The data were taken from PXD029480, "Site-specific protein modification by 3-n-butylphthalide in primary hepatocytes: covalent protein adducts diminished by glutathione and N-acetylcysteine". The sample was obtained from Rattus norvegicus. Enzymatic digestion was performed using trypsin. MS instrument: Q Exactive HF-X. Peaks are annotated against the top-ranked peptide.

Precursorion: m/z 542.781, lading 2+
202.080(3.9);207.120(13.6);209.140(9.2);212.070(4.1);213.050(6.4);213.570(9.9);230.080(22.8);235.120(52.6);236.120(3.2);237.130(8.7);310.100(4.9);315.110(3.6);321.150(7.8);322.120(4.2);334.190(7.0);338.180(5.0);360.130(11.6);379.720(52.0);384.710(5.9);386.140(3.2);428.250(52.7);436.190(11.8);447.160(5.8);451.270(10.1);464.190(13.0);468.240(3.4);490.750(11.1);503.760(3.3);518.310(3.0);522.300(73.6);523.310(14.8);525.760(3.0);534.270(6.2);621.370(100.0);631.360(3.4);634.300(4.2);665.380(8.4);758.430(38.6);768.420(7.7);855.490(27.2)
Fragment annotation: y2 338.180, y3 451.270, y4 522.300, y5 621.370, y6 758.430, y6²⁺ 379.720, y7 855.490, y7²⁺ 428.250, b2 230.080, b4 464.190, b6 634.300, y2-NH3 321.150, b2-H2O 212.070, b2-NH3 213.050, b3-NH3 310.100, b4-NH3 447.160, a2 202.080, parent-NH3²⁺ 534.270, internal PH 235.120, internal PHV 334.190, internal PHVAL 518.310
ID: DNPHVALYR - 99%
Theoretical neutral mass: 1083.5461 Da
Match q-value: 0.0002
Precursor neutral mass: 1083.547 Da
Cleavage: one end was not made by the enzyme
Stretches of unproven order: D1-N2, Y8-R9